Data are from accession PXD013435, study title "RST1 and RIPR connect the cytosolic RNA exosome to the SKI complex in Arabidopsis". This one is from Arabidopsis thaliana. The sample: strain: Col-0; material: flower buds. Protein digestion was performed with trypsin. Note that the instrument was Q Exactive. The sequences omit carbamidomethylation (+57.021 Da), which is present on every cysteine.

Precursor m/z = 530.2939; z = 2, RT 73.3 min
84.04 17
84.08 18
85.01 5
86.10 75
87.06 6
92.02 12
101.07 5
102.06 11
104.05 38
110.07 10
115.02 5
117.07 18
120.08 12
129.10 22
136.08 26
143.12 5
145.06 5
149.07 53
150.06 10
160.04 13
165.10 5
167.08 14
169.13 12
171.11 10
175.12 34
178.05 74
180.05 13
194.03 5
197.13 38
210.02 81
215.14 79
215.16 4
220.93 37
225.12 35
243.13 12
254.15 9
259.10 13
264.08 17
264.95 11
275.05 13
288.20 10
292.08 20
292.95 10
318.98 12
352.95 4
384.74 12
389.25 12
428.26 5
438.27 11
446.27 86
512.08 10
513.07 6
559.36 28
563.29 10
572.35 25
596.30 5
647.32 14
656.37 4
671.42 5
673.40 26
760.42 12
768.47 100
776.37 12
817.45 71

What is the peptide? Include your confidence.
- ELGSNLGTIR 0.99

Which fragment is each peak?
84.04 = Imm-E-18 | 86.10 = Imm-L/I | 87.06 = Imm-N | 102.06 = a1 | 175.12 = y1 | 215.14 = a2 | 225.12 = b2-18 | 243.13 = b2 | 259.10 = internal GSN | 288.20 = y2 | 389.25 = y3 | 428.26 = y4-18 | 446.27 = y4 | 559.36 = y5 | 596.30 = b6-18 | 656.37 = y6-17 | 673.40 = y6 | 760.42 = y7 | 817.45 = y8

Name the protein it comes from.
Potassium transporter 13 (POT13, Q8LPL8), residues 598 to 607; number of other genes with the same peptide: 1.

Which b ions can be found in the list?
b2.